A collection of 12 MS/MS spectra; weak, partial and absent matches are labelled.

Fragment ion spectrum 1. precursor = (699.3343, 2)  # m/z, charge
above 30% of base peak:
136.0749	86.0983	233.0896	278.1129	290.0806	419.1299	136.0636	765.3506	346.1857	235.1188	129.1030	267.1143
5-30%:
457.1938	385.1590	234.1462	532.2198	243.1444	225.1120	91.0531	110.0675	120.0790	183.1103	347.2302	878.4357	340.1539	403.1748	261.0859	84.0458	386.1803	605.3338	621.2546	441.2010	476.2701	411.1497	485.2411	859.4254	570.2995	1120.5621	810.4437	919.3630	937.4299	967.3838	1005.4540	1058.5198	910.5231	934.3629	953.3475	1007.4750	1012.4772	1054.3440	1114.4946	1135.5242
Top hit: YNLELC(+57.02)EEISK
Estimated confidence: very high, 99%
Molecular formula: C60H96N14O22S
Precursor mass error: -0.3 ppm
Intensity explained: 36%
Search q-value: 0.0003
Precursor neutral mass: 1396.654 Da
Order taken from the database: Y1-N2, C6-E7, S10-K11
Fragment ions: 84.0458 -> immonium E-H2O; 86.0983 -> immonium L/I; 129.1030 -> y1-H2O; 136.0749 -> immonium Y; 234.1462 -> y2; 261.0859 -> b2-NH3; 278.1129 -> b2; 347.2302 -> y3; 476.2701 -> y4; 765.3506 -> y6; 878.4357 -> y7; 1007.4750 -> y8; 1120.5621 -> y9

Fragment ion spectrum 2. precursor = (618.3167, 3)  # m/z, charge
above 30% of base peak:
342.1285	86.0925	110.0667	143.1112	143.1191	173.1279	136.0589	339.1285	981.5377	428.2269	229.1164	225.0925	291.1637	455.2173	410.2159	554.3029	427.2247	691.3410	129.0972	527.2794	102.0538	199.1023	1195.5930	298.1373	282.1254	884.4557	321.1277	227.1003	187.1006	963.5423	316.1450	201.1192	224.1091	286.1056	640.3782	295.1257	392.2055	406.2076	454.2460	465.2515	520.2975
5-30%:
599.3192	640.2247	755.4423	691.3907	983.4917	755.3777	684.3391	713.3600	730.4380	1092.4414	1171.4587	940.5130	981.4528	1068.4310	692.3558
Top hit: GIEGTSLDVPEDIVHSGK
Estimated confidence: high, 90%
Molecular formula: C79H129N21O30
Precursor mass error: +3.7 ppm
Intensity explained: 18%
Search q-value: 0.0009
Precursor neutral mass: 1851.928 Da
Order taken from the database: G1-L7, D8-P10, E11-D12, I13-V14, S16-K18
Fragment ions: 102.0538 -> immonium E; 143.1191 -> a2; 291.1637 -> y3; 410.2159 -> y4-H2O; 428.2269 -> y4; 640.3782 -> y6; 884.4557 -> y8; 1195.5930 -> y11

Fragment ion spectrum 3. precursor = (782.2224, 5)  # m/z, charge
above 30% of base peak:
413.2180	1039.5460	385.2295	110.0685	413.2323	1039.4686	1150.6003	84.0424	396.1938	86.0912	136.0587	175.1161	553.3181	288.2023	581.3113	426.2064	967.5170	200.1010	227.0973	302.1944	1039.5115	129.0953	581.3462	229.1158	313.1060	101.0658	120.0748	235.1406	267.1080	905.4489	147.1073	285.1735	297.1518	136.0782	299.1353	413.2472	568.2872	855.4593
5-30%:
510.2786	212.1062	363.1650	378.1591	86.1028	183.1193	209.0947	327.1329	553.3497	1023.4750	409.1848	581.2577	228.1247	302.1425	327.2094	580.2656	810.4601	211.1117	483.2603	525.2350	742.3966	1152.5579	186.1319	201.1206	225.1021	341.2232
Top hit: RAGQPAQQSDLINVAQLTAQYYVLKPEVGNAEHAVK
Estimated confidence: low, 60%
Precursor neutral mass: 3906.076 Da
Fragment ions: 110.0685 -> immonium H; 136.0782 -> immonium Y; 285.1735 -> b3; 341.2232 -> int(LIN); 396.1938 -> b4-NH3; 409.1848 -> int(AEHA); 413.2180 -> y8^2; 413.2323 -> b4; 426.2064 -> int(YYV); 510.2786 -> b5; 568.2872 -> b11-NH3^2; 581.3113 -> b6; 1039.5115 -> b10; 1150.6003 -> y11; 1152.5579 -> b11

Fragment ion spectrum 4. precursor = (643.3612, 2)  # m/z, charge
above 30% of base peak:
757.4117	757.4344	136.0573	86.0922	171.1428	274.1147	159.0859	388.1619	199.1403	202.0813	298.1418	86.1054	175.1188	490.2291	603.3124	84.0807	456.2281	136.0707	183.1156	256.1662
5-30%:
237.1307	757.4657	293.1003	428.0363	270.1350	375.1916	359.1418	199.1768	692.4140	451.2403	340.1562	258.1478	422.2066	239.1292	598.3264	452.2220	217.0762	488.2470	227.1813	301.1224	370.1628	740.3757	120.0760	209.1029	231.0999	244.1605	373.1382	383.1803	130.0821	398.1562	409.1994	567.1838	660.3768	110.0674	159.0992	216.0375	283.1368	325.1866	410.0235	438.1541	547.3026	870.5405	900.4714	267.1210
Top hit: VVGLSNLLDNNK
Estimated confidence: high, 90%
Molecular formula: C55H96N16O19
Precursor mass error: +3.2 ppm
Intensity explained: 10%
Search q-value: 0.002
Precursor neutral mass: 1284.708 Da
Order taken from the database: L4-L7, N10-K12
Fragment ions: 84.0807 -> immonium K-NH3; 199.1403 -> b2; 256.1662 -> b3; 375.1916 -> y3; 490.2291 -> y4; 603.3124 -> y5

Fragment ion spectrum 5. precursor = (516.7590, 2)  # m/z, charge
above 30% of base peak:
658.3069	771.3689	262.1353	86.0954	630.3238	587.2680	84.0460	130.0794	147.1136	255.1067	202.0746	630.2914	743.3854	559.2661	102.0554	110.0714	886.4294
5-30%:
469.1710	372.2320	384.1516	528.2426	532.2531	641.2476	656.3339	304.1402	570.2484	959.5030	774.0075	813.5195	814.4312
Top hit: DREWALDK
Estimated confidence: high, 95%
Molecular formula: C45H69N13O15
Precursor mass error: -0.2 ppm
Intensity explained: 55%
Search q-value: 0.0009
Precursor neutral mass: 1031.503 Da
Order taken from the database: D1-W4
Fragment ions: 84.0460 -> immonium E-H2O; 86.0954 -> immonium L/I; 102.0554 -> immonium E; 147.1136 -> y1; 255.1067 -> b2-NH3; 262.1353 -> y2; 384.1516 -> b3-NH3; 559.2661 -> a4; 587.2680 -> b4; 658.3069 -> b5; 743.3854 -> y6-H2O; 771.3689 -> b6

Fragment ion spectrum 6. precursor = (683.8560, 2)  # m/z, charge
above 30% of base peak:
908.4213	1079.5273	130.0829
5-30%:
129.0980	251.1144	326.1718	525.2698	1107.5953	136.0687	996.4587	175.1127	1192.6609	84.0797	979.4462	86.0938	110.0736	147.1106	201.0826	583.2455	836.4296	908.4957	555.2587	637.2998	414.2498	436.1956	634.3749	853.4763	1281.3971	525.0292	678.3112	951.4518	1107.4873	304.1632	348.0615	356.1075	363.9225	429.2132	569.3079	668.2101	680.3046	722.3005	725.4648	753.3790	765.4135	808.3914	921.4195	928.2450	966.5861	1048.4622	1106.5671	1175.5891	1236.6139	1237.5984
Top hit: (-17.03)-QDAERPLDAQLK
Estimated confidence: very high, 99%
Molecular formula: C58H95N17O21
Precursor mass error: +6.3 ppm
Intensity explained: 27%
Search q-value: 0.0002
Precursor neutral mass: 1365.697 Da
Order taken from the database: Q1-R5, L7-D8
Fragment ions: 84.0797 -> immonium K-NH3; 86.0938 -> immonium L/I; 147.1106 -> y1; 326.1718 -> int(PLD); 583.2455 -> b5; 680.3046 -> b6; 908.4213 -> b8; 951.4518 -> a9; 979.4462 -> b9; 1107.4873 -> b10

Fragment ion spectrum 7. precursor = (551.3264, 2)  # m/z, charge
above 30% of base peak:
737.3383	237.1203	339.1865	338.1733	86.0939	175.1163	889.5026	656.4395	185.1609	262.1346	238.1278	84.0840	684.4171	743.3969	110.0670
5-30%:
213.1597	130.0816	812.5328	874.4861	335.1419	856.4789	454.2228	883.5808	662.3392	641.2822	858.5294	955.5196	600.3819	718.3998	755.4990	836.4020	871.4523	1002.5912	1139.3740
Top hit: VIARPFVGDK
Estimated confidence: very high, 99%
Molecular formula: C51H84N14O13
Precursor mass error: +3.6 ppm
Intensity explained: 23%
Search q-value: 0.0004
Precursor neutral mass: 1100.638 Da
Order taken from the database: A3-R4, P5-F6, V7-G8
Fragment ions: 86.0939 -> immonium L/I; 213.1597 -> b2; 262.1346 -> y2; 662.3392 -> y6; 684.4171 -> b6; 889.5026 -> y8; 955.5196 -> b9; 1002.5912 -> y9

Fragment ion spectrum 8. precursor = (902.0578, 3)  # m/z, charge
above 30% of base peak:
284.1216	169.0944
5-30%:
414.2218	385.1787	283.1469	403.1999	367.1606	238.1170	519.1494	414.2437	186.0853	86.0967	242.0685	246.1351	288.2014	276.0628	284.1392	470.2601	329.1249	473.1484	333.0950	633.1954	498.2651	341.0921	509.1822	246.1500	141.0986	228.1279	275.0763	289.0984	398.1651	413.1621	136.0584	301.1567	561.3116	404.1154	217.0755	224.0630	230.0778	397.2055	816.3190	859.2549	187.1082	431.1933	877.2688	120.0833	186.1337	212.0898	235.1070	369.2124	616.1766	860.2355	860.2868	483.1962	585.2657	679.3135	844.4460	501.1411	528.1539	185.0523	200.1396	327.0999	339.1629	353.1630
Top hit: DC(+57.02)GADNDEVINC(+57.02)PASELPADFPANL
Estimated confidence: high, 90%
Molecular formula: C112H170N30O44S2
Precursor mass error: +3.2 ppm
Intensity explained: 17%
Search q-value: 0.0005
Precursor neutral mass: 2703.152 Da
Order taken from the database: D1-C2, G3-A4, D7-E8, V9-D20, F21-L25
Fragment ions: 86.0967 -> immonium L/I; 120.0833 -> immonium F; 276.0628 -> b2; 397.2055 -> y4-NH3; 404.1154 -> b4; 501.1411 -> b5-H2O; 519.1494 -> b5; 561.3116 -> y5; 616.1766 -> b6-NH3; 633.1954 -> b6; 859.2549 -> b8-H2O; 860.2355 -> b8-NH3; 877.2688 -> b8

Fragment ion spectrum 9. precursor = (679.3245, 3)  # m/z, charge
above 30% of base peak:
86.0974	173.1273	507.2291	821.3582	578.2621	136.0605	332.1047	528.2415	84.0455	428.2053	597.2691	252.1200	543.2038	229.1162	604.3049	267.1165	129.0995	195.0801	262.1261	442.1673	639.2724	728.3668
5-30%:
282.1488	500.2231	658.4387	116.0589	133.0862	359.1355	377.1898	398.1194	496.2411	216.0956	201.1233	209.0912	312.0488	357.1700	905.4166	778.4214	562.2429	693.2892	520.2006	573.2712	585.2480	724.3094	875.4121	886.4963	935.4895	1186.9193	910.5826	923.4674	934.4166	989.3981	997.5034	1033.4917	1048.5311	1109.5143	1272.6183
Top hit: SLTTDDIEQVLDQAMNDK
Estimated confidence: high, 90%
Molecular formula: C83H138N22O35S
Precursor mass error: +5.0 ppm
Intensity explained: 27%
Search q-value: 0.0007
Precursor neutral mass: 2034.952 Da
Order taken from the database: S1-L2, T3-E8, D12-Q13, M15-K18
Fragment ions: 84.0455 -> immonium E-H2O; 86.0974 -> immonium L/I; 173.1273 -> a2; 201.1233 -> b2; 507.2291 -> y4; 578.2621 -> y5; 821.3582 -> y7; 875.4121 -> b8; 934.4166 -> y8; 1033.4917 -> y9

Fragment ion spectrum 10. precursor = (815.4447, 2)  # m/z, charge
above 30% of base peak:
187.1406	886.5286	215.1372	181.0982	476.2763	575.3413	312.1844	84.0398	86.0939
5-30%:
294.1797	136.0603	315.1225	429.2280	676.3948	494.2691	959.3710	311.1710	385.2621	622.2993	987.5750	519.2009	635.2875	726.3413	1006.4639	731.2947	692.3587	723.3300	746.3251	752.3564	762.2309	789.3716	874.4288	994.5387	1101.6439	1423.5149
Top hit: TLANENTPLTVDTLK
Estimated confidence: high, 90%
Molecular formula: C70H120N18O26
Precursor mass error: +7.8 ppm
Intensity explained: 45%
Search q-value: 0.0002
Precursor neutral mass: 1628.875 Da
Order taken from the database: T1-L2, A3-N6, P8-L9, D12-K15
Fragment ions: 86.0939 -> immonium L/I; 187.1406 -> a2; 215.1372 -> b2; 476.2763 -> y4; 575.3413 -> y5; 676.3948 -> y6; 726.3413 -> b7-H2O; 886.5286 -> y8; 987.5750 -> y9

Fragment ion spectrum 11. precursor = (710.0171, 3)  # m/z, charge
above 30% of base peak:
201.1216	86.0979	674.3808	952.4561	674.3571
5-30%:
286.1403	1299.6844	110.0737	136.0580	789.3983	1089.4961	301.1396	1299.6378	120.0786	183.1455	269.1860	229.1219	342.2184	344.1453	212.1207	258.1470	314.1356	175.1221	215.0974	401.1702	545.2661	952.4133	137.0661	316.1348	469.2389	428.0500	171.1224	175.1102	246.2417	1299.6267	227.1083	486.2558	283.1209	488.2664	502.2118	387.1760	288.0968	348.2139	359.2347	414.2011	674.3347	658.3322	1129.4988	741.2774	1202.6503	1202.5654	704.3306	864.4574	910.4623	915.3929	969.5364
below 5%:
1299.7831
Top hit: DLDGIVSEPLHYDWEALR
Estimated confidence: very high, 99%
Molecular formula: C96H142N24O31
Precursor mass error: +1.0 ppm
Intensity explained: 49%
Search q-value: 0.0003
Precursor neutral mass: 2127.029 Da
Order taken from the database: D1-L2, I5-E8, P9-L10, W14-E15, A16-L17
Fragment ions: 86.0979 -> immonium L/I; 110.0737 -> immonium H; 175.1221 -> y1; 201.1216 -> a2; 229.1219 -> b2; 286.1403 -> int(LDG); 314.1356 -> int(SEP); 342.2184 -> y3-NH3; 344.1453 -> b3; 359.2347 -> y3; 401.1702 -> b4; 545.2661 -> y8^2; 674.3571 -> y5; 704.3306 -> prec-NH3^3; 789.3983 -> y6; 864.4574 -> y14^2; 952.4561 -> y7; 1089.4961 -> y8; 1299.6378 -> y10

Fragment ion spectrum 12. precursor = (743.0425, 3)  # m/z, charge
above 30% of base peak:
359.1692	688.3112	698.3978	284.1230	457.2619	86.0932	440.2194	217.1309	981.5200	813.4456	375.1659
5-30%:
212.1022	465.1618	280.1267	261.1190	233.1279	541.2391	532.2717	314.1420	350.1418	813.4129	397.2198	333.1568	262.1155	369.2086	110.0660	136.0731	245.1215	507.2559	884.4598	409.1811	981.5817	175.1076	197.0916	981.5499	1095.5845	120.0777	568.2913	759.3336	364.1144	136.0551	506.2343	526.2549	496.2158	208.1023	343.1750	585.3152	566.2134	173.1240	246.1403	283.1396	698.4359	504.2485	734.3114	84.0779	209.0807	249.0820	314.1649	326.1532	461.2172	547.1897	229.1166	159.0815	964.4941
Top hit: (-17.03)-QAPFNFALPYNPADIQPNAR
Estimated confidence: high, 90%
Molecular formula: C103H147N27O29
Precursor mass error: +8.9 ppm
Intensity explained: 45%
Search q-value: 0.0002
Precursor neutral mass: 2226.106 Da
Order taken from the database: Q1-P3, F4-N5, L8-N11, Q16-R20
Fragment ions: 136.0731 -> immonium Y; 262.1155 -> b3-H2O; 280.1267 -> b3; 283.1396 -> int(NPA); 284.1230 -> int(PAD); 333.1568 -> int(NFA); 343.1750 -> y3-NH3; 359.1692 -> int(PFN); 375.1659 -> int(PYN); 409.1811 -> b4-H2O; 440.2194 -> y4-NH3; 541.2391 -> b5; 568.2913 -> y5-NH3; 585.3152 -> y5; 688.3112 -> b6; 698.3978 -> y6; 759.3336 -> b7; 813.4129 -> y7; 884.4598 -> y8; 964.4941 -> y9-NH3; 981.5200 -> y9

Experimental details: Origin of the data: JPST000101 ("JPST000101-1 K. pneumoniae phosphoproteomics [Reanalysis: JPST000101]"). The sample was sourced from Klebsiella pneumoniae. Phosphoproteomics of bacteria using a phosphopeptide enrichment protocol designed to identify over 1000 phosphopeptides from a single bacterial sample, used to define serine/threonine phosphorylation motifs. Protein digestion was performed with trypsin. Recorded on TripleTOF 5600.